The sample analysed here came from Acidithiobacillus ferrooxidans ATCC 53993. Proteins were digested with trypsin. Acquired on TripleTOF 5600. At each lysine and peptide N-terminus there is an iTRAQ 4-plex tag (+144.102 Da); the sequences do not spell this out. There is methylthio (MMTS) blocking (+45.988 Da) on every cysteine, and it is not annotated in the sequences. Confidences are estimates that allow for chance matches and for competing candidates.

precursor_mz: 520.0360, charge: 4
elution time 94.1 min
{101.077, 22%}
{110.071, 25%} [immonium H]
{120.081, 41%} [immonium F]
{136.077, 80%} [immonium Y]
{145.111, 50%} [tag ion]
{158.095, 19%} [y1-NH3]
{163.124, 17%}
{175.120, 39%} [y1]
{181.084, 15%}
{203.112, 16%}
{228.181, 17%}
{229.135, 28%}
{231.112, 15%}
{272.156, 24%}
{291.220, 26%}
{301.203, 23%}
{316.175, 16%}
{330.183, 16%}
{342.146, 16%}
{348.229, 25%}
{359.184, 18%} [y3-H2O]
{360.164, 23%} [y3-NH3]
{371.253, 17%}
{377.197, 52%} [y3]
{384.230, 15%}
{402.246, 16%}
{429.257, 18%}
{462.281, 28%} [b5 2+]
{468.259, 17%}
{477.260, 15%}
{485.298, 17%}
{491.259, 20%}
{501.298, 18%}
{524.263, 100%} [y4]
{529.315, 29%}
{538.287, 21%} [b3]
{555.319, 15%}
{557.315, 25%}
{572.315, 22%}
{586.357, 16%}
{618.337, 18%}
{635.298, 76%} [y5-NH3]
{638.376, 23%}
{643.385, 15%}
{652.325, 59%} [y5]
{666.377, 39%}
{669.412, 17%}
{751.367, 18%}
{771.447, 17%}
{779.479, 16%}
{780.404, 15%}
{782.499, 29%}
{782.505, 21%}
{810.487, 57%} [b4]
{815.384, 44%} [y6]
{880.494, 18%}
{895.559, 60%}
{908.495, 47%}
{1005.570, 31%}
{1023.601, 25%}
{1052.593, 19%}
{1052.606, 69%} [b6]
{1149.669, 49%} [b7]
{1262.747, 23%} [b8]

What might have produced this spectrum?
1. HQQKLEPLYQFMAR	confident

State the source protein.
Sulfite reductase [NADPH] hemoprotein beta-component (cysI, B5EQW2), residues 63 to 76.